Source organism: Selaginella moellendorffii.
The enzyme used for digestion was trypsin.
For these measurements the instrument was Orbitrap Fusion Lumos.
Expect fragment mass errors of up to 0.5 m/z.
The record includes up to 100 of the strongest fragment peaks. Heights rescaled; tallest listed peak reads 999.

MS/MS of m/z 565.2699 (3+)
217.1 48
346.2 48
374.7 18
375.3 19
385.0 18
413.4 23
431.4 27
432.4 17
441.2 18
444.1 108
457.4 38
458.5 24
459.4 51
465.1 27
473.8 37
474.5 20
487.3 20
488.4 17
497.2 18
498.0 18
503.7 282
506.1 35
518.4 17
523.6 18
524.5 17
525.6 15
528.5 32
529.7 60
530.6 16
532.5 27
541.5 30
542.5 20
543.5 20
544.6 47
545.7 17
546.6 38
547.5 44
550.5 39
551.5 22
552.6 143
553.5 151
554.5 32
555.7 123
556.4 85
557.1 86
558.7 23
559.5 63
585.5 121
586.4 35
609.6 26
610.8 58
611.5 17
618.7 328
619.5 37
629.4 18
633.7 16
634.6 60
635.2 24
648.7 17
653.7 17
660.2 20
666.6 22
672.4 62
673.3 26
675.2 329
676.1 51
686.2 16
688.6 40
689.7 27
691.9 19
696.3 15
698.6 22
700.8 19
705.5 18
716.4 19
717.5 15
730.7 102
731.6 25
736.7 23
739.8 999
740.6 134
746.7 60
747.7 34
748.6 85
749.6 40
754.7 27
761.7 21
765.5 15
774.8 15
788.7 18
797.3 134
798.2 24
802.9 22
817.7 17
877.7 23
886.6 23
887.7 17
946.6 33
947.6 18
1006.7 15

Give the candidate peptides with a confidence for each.
TDEITKEEYGAFYK
Confidence: secure

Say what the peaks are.
217.1 → b2
346.2 → b3
457.4 → y3
459.4 → b4
503.7 → y8++
528.5 → y4
555.7 → b9++
585.5 → y5
586.4 → y5 M+1
618.7 → y10++
675.2 → y11++
688.6 → b6
739.8 → y12++
748.6 → y6
749.6 → y6 M+1
797.3 → y13++
946.6 → b8
947.6 → b8 M+1

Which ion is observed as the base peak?
Ion y12++ is the peak at m/z 739.8: the last 12 residues (EITKEEYGAFYK), charge 2+.

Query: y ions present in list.
y3, y4, y5, y6, y8, y10, y11, y12 and y13.

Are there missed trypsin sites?
The enzyme failed to cut after K6, giving a count of 1.